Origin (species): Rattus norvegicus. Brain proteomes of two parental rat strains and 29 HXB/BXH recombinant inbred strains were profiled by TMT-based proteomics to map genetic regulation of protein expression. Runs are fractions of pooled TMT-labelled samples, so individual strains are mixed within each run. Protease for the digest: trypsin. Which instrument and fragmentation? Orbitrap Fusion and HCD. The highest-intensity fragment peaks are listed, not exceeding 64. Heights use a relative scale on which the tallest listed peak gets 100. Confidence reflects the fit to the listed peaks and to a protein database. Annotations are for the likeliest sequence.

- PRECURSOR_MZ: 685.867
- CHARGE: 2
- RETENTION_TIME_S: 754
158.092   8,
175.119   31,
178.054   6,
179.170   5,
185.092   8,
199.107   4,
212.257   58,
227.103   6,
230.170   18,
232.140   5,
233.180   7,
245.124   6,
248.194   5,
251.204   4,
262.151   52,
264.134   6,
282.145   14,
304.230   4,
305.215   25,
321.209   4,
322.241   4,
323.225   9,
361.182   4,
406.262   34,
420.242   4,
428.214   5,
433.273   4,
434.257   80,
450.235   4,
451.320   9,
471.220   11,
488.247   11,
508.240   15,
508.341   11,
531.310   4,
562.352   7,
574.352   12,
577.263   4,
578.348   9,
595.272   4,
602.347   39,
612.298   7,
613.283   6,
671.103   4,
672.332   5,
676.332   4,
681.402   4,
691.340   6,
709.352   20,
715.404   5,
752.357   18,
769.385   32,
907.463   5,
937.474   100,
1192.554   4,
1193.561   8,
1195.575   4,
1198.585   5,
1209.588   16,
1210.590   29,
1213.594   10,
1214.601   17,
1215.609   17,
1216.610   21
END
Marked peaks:
y1 +R	175.119
y2 +S	262.151
y4 +PE	488.247
y6 +PS	672.332
y7 +P	769.385
y9 +PA	937.474
b1 +[TMTpro]-E	434.257
b2 +P	531.310
b3 +A	602.347
y1-NH3	158.092
y2-NH3	245.124
y4-NH3	471.220
y7-NH3	752.357
a1	406.262
a3	574.352
int PS	185.092
int PE-CO	199.107
int PE	227.103
int PPS-H2O	264.134
int PPS	282.145
int PAPPS	450.235
int PPSPE	508.240
int PPSPES	595.272
intact tag	305.215
Peptide call: [TMTpro]-EPAPPSPESR
Match confidence: high, 99%
Mods: a TMTpro tag on the N-terminus
Molecular formula: C53[13C]7H96N14[15N]2O20
From protein: Acyl-CoA-binding domain-containing protein 4 (Acbd4, Q6DGF9)
Taxon: Rattus norvegicus
Neutral mass: 1369.719 Da